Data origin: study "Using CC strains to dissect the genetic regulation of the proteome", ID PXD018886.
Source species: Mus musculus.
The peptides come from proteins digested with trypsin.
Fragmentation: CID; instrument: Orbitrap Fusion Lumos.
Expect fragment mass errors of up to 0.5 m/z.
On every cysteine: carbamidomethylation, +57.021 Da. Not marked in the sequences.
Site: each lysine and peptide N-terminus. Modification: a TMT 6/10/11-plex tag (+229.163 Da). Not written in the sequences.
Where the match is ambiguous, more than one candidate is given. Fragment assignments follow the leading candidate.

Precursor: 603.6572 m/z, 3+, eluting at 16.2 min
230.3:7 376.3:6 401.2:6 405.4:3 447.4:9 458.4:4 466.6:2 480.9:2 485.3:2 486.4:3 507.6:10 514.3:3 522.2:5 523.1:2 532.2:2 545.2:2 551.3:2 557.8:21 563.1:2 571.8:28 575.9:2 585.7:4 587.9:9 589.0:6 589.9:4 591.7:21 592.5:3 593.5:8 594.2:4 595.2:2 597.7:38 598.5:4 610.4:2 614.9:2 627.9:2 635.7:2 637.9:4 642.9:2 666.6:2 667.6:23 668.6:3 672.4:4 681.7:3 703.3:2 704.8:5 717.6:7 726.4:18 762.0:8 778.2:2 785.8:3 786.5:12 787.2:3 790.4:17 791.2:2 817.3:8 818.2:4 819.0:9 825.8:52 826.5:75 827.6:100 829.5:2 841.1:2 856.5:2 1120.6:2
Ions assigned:
y1 +K 376.3
y2 +A 447.4
y3 +Y 610.4
y4 +G 667.6
y11++ 762.0
b2 +GN 401.2
b3 +I 514.3
b8++ 571.8
b11++ +GYA 717.6
y3-NH3 593.5
y8-H2O++ 557.8
a3 486.4
prec-H2O+++ 597.7
y4 13C 668.6
Match: GNIYSLNEGYAK + a sodium ion in place of a proton (+21.982 Da) (site open) (probable)
Precursor neutral mass: 1807.950 Da